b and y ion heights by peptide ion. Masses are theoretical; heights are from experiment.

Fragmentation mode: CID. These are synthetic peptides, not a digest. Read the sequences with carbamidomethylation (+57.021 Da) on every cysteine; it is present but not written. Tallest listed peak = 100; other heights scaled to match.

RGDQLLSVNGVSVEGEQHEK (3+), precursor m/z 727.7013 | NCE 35
214.13 : 1 [b2]
229.11 : 1 [b4 2+]
271.14 : 4 [y4 2+]
276.16 : 5 [y2]
285.65 : 1 [b5 2+]
329.16 : 7 [b3]
342.20 : 3 [b6 2+]
364.17 : 4 [y6 2+]
385.71 : 3 [b7 2+]
413.21 : 11 [y3]
428.69 : 6 [y7 2+]
435.25 : 2 [b8 2+]
457.22 : 7 [b4]
478.23 : 9 [y8 2+]
492.27 : 3 [b9 2+]
520.78 : 59 [b10 2+]
521.74 : 32 [y9 2+]
541.27 : 12 [y4]
570.30 : 25 [b5]
570.31 : 25 [b11 2+]
571.28 : 18 [y10 2+]
599.79 : 15 [y11 2+]
613.83 : 20 [b12 2+]
656.81 : 16 [y12 2+]
663.36 : 21 [b13 2+]
670.32 : 14 [y5]
683.38 : 41 [b6]
706.34 : 13 [y13 2+]
727.34 : 1 [y6]
749.86 : 1 [y14 2+]
756.39 : 1 [b15 2+]
770.42 : 18 [b7]
806.40 : 4 [y15 2+]
856.38 : 65 [y7]
862.94 : 1 [y16 2+]
869.48 : 32 [b8]
884.94 : 2 [b17 2+]
926.97 : 7 [y17 2+]
953.47 : 21 [b18 2+]
955.45 : 32 [y8]
983.53 : 16 [b9]
984.49 : 9 [y18 2+]
1013.00 : 2 [y19 2+]
1018.00 : 19 [b19 2+]
1040.55 : 42 [b10]
1042.48 : 100 [y9]
1139.62 : 23 [b11]
1141.55 : 10 [y10]
1198.57 : 11 [y11]
1226.65 : 7 [b12]
1312.61 : 8 [y12]
1325.72 : 4 [b13]
1411.68 : 1 [y13]
1454.76 : 2 [b14]
1498.71 : 1 [y14]

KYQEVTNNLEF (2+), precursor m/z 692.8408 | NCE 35
292.17 : 2 [b2]
295.13 : 7 [y2]
375.20 : 1 [b6 2+]
408.21 : 2 [y3]
420.22 : 5 [b3]
489.24 : 5 [b8 2+]
522.26 : 3 [y4]
545.78 : 24 [b9 2+]
549.27 : 8 [b4]
610.30 : 100 [b10 2+]
636.30 : 7 [y5]
648.34 : 55 [b5]
737.35 : 27 [y6]
749.38 : 13 [b6]
836.41 : 5 [y7]
863.43 : 5 [b7]
965.46 : 4 [y8]
977.47 : 10 [b8]
1090.55 : 35 [b9]
1093.52 : 2 [y9]
1219.60 : 13 [b10]
1256.58 : 1 [y10]

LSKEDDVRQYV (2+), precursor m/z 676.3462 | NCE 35
201.12 : 2 [b2]
281.15 : 4 [y2]
287.15 : 1 [b5 2+]
329.22 : 6 [b3]
390.21 : 1 [y6 2+]
394.20 : 1 [b7 2+]
409.21 : 3 [y3]
447.72 : 1 [y7 2+]
458.26 : 23 [b4]
472.25 : 3 [b8 2+]
512.24 : 5 [y8 2+]
536.28 : 17 [b9 2+]
565.31 : 40 [y4]
573.29 : 25 [b5]
576.29 : 100 [y9 2+]
617.81 : 82 [b10 2+]
619.80 : 77 [y10 2+]
664.38 : 98 [y5]
688.31 : 45 [b6]
779.40 : 33 [y6]
787.38 : 13 [b7]
894.43 : 52 [y7]
943.48 : 12 [b8]
1023.47 : 62 [y8]
1071.54 : 5 [b9]
1151.57 : 5 [y9]
1234.61 : 1 [b10]
1238.60 : 1 [y10]

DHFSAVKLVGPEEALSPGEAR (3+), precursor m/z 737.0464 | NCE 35
244.10 : 3 [b4 2+]
246.16 : 7 [y2]
253.09 : 19 [b2]
265.14 : 1 [y5 2+]
329.15 : 4 [b6 2+]
365.20 : 1 [y7 2+]
375.20 : 3 [y3]
393.20 : 2 [b7 2+]
400.16 : 18 [b3]
432.22 : 8 [y4]
465.24 : 3 [y9 2+]
487.19 : 7 [b4]
499.28 : 11 [b9 2+]
529.27 : 58 [y5]
558.23 : 9 [b5]
576.31 : 7 [b11 2+]
578.29 : 19 [y11 2+]
606.80 : 24 [y12 2+]
616.30 : 74 [y6]
640.84 : 16 [b12 2+]
656.33 : 13 [y13 2+]
657.30 : 31 [b6]
705.36 : 57 [b13 2+]
712.87 : 22 [y14 2+]
729.39 : 40 [y7]
740.88 : 12 [b14 2+]
776.92 : 27 [y15 2+]
785.39 : 16 [b7]
797.42 : 45 [b15 2+]
800.43 : 27 [y8]
826.45 : 24 [y16 2+]
840.93 : 51 [b16 2+]
861.97 : 29 [y17 2+]
889.46 : 11 [b17 2+]
898.48 : 15 [b8]
905.49 : 100 [y18 2+]
917.97 : 10 [b18 2+]
929.47 : 21 [y9]
979.02 : 94 [y19 2+]
982.49 : 12 [b19 2+]
997.55 : 33 [b9]
1018.01 : 19 [b20 2+]
1047.55 : 3 [y20 2+]
1054.57 : 12 [b10]
1058.51 : 4 [y10]
1151.62 : 2 [b11]
1155.56 : 8 [y11]
1212.59 : 16 [y12]
1280.66 : 2 [b12]
1311.65 : 4 [y13]
1409.71 : 1 [b13]
1424.74 : 1 [y14]
1480.74 : 1 [b14]
1593.83 : 1 [b15]
1680.86 : 1 [b16]

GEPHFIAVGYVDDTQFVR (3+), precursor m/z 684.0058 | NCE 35
274.19 : 8 [y2]
284.12 : 1 [b3]
341.17 : 4 [b6 2+]
376.69 : 1 [b7 2+]
383.20 : 3 [y6 2+]
421.18 : 22 [b4]
421.26 : 22 [y3]
426.22 : 3 [b8 2+]
454.73 : 5 [b9 2+]
490.25 : 14 [y8 2+]
536.27 : 43 [b10 2+]
549.31 : 24 [y4]
568.25 : 4 [b5]
571.78 : 24 [y9 2+]
585.80 : 76 [b11 2+]
600.29 : 16 [y10 2+]
643.31 : 22 [b12 2+]
649.82 : 7 [y11 2+]
650.36 : 20 [y5]
700.83 : 6 [b13 2+]
751.35 : 15 [b14 2+]
752.37 : 10 [b7]
765.39 : 18 [y6]
815.38 : 31 [b15 2+]
815.42 : 31 [y14 2+]
851.44 : 22 [b8]
880.42 : 100 [y7]
883.95 : 3 [y15 2+]
888.92 : 14 [b16 2+]
908.46 : 7 [b9]
938.45 : 63 [b17 2+]
979.48 : 25 [y8]
1071.53 : 21 [b10]
1142.55 : 2 [y9]
1170.59 : 4 [b11]
1199.57 : 5 [y10]
1285.62 : 2 [b12]

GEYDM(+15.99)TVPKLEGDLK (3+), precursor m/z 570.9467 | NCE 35
187.07 : 6 [b2]
188.12 : 1 [y3 2+]
260.20 : 5 [y2]
350.13 : 3 [b3]
375.22 : 1 [y3]
401.74 : 1 [y7 2+]
432.25 : 1 [y4]
450.26 : 14 [y8 2+]
465.16 : 1 [b4]
499.80 : 5 [y9 2+]
550.32 : 10 [y10 2+]
561.29 : 5 [y5]
575.78 : 1 [b10 2+]
612.20 : 1 [b5]
623.84 : 4 [y11 2+]
640.30 : 4 [b11 2+]
668.81 : 1 [b12 2+]
674.37 : 1 [y6]
681.35 : 20 [y12 2+]
713.24 : 2 [b6]
726.32 : 7 [b13 2+]
762.88 : 100 [y13 2+]
782.86 : 1 [b14 2+]
812.31 : 4 [b7]
827.41 : 1 [y14 2+]
899.52 : 1 [y8]
909.37 : 1 [b8]
998.59 : 1 [y9]
1037.46 : 1 [b9]
1279.59 : 1 [b11]